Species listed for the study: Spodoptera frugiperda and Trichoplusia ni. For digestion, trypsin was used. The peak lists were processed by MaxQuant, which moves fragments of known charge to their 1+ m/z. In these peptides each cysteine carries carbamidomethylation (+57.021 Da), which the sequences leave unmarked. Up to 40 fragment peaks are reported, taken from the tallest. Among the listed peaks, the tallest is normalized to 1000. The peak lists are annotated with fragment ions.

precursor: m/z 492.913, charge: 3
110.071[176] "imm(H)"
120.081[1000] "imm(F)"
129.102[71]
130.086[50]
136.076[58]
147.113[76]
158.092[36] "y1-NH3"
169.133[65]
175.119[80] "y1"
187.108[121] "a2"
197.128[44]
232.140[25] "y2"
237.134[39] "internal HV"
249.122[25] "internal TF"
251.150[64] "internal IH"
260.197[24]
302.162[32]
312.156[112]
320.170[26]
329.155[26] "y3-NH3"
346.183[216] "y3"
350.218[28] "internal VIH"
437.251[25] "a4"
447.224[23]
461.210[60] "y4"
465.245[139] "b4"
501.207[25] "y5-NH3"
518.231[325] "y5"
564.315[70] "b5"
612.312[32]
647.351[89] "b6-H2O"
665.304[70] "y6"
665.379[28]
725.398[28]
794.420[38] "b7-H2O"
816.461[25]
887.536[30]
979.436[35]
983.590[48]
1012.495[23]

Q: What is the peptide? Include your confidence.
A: DVIHVTFFGDNGR
Confidence: 0.99

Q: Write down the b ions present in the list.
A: b4 and b5.